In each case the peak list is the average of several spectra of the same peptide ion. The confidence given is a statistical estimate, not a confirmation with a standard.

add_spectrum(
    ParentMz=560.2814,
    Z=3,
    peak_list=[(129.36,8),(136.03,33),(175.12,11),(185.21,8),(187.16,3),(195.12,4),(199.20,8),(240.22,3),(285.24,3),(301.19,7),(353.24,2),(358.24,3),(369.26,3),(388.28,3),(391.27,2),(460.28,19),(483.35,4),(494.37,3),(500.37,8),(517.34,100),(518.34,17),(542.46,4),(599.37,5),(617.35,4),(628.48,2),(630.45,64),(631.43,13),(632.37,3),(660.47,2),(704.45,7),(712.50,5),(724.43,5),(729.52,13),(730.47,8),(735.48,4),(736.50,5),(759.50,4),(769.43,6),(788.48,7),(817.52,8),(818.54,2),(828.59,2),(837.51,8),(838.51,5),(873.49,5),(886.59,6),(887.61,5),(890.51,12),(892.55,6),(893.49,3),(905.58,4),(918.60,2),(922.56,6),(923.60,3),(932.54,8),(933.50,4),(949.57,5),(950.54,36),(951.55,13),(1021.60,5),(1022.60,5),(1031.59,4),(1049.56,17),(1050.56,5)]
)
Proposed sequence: YHSQTLGYVIGGNNR
Assignment confidence: high
Competing matches: -
Modified residues: none
Elemental formula: C73H111N23O23
Calculated mass: 1677.8223 Da
Matched intensity: 65%
Cleavages seen: 10 of 14
Stretches of unproven order: Y1-H2, Q4-T5, G12-N14
Annotation: {"175.12": "y1 +R", "460.28": "y4 +GNN", "517.34": "y5 +G", "630.45": "y6 +I", "729.52": "y7 +V", "892.55": "y8 +Y", "949.57": "y9 +G", "301.19": "b2 +YH", "388.28": "b3 +S", "617.35": "b5 +QT", "950.54": "b8 +LGY", "1049.56": "b9 +V", "599.37": "b5-H2O", "769.43": "b7-H2O", "1031.59": "b9-H2O", "136.03": "immonium Y", "518.34": "y5 isotope", "631.43": "y6 isotope", "893.49": "y8 isotope", "951.55": "b8 isotope", "1050.56": "b9 isotope"}

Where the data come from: The sample was sourced from Zea mays. Which fragmentation method? HCD. Fragments were measured at unit resolution, so match them within 0.5 m/z.